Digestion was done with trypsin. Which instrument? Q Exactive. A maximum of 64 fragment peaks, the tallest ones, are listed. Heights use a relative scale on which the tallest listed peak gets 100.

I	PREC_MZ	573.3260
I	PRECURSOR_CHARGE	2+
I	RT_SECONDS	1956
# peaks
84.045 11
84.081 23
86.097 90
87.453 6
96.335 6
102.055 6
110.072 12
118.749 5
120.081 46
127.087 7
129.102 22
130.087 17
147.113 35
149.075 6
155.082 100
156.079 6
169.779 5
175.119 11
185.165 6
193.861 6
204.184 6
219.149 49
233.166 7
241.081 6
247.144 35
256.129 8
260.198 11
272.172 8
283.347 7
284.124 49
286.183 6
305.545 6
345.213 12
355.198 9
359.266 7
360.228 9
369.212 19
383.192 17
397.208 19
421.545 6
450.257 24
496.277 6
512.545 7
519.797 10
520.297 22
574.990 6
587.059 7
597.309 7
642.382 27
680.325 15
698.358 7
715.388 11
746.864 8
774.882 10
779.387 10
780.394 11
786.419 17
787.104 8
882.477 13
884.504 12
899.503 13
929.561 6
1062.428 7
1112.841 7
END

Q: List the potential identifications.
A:
- FVLATGERPR 99%

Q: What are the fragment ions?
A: 84.045 is imm E-H2O, 86.097 is imm L/I, 102.055 is imm E, 120.081 is imm F, 175.119 is y1, 219.149 is a2, 247.144 is b2, 272.172 is y2, 360.228 is b3, 450.257 is y8²⁺, 597.309 is y5-NH3, 698.358 is y6-NH3, 715.388 is y6, 786.419 is y7, 882.477 is y8-NH3, 899.503 is y8

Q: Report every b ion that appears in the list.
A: b2 and b3.

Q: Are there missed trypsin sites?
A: None present.

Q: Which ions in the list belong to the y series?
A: y1, y2, y6, y7 and y8.

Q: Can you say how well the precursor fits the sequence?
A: The m/z should be 573.3249 in theory, so the error is +1.9 ppm.